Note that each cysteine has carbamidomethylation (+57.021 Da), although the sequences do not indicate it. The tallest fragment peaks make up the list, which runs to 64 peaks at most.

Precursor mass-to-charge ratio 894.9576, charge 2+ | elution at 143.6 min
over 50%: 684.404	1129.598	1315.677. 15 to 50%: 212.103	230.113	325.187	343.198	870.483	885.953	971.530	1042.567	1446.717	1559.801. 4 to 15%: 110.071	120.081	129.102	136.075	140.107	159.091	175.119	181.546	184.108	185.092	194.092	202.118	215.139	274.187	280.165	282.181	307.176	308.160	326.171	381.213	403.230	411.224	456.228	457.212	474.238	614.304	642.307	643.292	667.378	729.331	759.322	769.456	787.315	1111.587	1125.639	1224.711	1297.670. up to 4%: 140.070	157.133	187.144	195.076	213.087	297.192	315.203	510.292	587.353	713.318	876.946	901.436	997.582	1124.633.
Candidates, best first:
  QTLMWSATWPK[+56.0262]EVR (fairly high)
Modified residues: propionylation on K11
Chemical formula: C82H125N21O22S
Precursor error: -1.2 ppm
Matched intensity: 82%
Precursor neutral mass: 1787.901 Da
Order not fixed by the main ion series: Q1-T2
Fragment assignments: y1 at 175.119, y2 at 274.187, y3 at 403.230, y4 at 587.353, y5 at 684.404, y6 at 870.483, y7 at 971.530, y8 at 1042.567, y9 at 1129.598, y10 at 1315.677, y11 at 1446.717, y12 at 1559.801, b2 at 230.113, b3 at 343.198, b4 at 474.238, y5-NH3 at 667.378, y9-H2O at 1111.587, y10-H2O at 1297.670, b2-H2O at 212.103, b2-NH3 at 213.087, b3-H2O at 325.187, b3-NH3 at 326.171, b4-H2O at 456.228, b4-NH3 at 457.212, b5-H2O at 642.307, b5-NH3 at 643.292, b6-H2O at 729.331, a2 at 202.118, a3 at 315.203, precursor-H2O^2 at 885.953, TL-CO internal at 187.144, TL internal at 215.139, PK[+56.0262] internal at 282.181, PK[+56.0262]E internal at 411.224, PK[+56.0262]EV internal at 510.292, immonium W at 159.091

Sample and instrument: Species listed for the study: Escherichia coli and Homo sapiens. Sample details: strain: A549; material: cells; treatment: 4% formaldehyde fixation; dose: 1 mM labeling reagent; time: 30 min labeling; medium: Ham's F-12K with 10% FBS. Peptides were produced with trypsin as the protease. Acquisition: HCD on Orbitrap Eclipse.